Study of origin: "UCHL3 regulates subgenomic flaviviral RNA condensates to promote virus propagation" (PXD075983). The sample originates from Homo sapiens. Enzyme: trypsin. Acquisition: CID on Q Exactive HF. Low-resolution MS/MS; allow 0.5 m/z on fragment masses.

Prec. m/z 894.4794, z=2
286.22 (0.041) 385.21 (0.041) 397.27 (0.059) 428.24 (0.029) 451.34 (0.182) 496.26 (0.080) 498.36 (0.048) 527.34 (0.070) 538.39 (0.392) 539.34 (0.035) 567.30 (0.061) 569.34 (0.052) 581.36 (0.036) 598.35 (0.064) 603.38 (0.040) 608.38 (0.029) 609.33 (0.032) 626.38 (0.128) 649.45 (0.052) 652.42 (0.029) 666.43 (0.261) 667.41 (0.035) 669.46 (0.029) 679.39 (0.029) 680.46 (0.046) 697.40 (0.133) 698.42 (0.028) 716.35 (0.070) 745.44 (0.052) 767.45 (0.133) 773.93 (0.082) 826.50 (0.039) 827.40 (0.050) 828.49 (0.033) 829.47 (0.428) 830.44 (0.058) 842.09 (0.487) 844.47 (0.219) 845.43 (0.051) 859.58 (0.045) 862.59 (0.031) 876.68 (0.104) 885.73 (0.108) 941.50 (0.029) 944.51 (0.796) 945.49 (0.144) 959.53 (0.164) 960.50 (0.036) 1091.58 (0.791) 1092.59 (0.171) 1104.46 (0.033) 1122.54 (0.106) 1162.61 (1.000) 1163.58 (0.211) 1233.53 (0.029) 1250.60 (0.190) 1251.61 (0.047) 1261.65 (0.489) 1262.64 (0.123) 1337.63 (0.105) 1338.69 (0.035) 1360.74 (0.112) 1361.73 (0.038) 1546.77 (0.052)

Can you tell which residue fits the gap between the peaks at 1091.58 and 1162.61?
The step is 71.03; alanine (A) has residue mass 71.04 and matches it.

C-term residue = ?
K = lysine.

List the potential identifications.
1. LQGEVVAFDYQSK(tmtpro) (prob. 99%)

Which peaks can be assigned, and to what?
451.34 → y1
538.39 → y2
666.43 → y3
829.47 → y4
944.51 → y5
1091.58 → y6
1162.61 → y7
1261.65 → y8
1360.74 → y9
745.44 → y10++
1546.77 → y11
773.93 → y11++
428.24 → b4
527.34 → b5
626.38 → b6
697.40 → b7
844.47 → b8
959.53 → b9
1122.54 → b10
1250.60 → b11
1337.63 → b12
649.45 → y3-NH3
608.38 → b6-H2O
609.33 → b6-NH3
679.39 → b7-H2O
680.46 → b7-NH3
826.50 → b8-H2O
827.40 → b8-NH3
941.50 → b9-H2O
1104.46 → b10-H2O
1233.53 → b11-NH3
598.35 → a6
885.73 → precursor-H2O++
539.34 → y2 isotope
667.41 → y3 isotope
698.42 → b7 isotope
828.49 → b8-NH3 isotope
830.44 → y4 isotope
845.43 → b8 isotope
945.49 → y5 isotope
960.50 → b9 isotope
1092.59 → y6 isotope
1163.58 → y7 isotope
1251.61 → b11 isotope
1262.64 → y8 isotope
1338.69 → b12 isotope
1361.73 → y9 isotope

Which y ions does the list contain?
y1, y2, y3, y4, y5, y6, y7, y8, y9, y10 and y11.

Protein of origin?
Protein LSM12 (LSM12, Q3MHD2), residues 25 to 37.